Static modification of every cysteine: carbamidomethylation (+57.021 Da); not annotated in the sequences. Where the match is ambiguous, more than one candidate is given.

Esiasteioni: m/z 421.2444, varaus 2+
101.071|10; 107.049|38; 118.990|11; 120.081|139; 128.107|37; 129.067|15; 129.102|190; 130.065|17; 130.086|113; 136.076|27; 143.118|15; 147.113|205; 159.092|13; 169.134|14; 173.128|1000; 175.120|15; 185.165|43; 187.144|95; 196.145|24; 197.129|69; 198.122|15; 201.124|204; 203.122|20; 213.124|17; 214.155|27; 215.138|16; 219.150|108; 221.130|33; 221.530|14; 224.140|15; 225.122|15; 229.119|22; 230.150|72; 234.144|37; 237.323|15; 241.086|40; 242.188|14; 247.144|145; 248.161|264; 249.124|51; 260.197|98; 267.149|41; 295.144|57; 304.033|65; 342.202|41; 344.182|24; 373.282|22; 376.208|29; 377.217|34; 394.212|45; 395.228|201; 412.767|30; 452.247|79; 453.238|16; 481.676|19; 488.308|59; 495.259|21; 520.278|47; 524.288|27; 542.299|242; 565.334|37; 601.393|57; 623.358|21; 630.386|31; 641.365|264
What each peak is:
120.081  immonium F
129.102  y1-H2O
130.086  y1-NH3
147.113  y1
173.128  a2
201.124  b2
219.150  VF-CO internal
221.130  FT-CO internal
230.150  y2-H2O
247.144  VF internal
248.161  y2
249.124  FT internal
267.149  FF-CO internal
295.144  FF internal
377.217  y3-H2O
394.212  VFF internal
395.228  y3
495.259  VFFT internal
524.288  y4-H2O
542.299  y4
623.358  y5-H2O
641.365  y5
Proposed sequence: SLVFFTK
Est. probability: 0.99
Calculated mass: 840.4745 Da
Error: -0.3 ppm
Explained intensity: 72%
Bonds covered: 5 of 6
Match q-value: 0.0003
Source protein: DNA gyrase subunit A (gyrA, A0ABN0BA72)
Protein's organism: Helicobacter cinaedi
Observed mass: 840.474 Da
Stretches of unproven order: S1-L2

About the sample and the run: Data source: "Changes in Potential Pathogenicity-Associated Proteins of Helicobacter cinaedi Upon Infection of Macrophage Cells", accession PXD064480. The sample analysed here came from Helicobacter cinaedi CCUG 18818 = ATCC BAA-847. Sample details: strain: ATCC BAA-847. Proteins were proteolysed with trypsin. Instrument for these spectra: Q Exactive HF.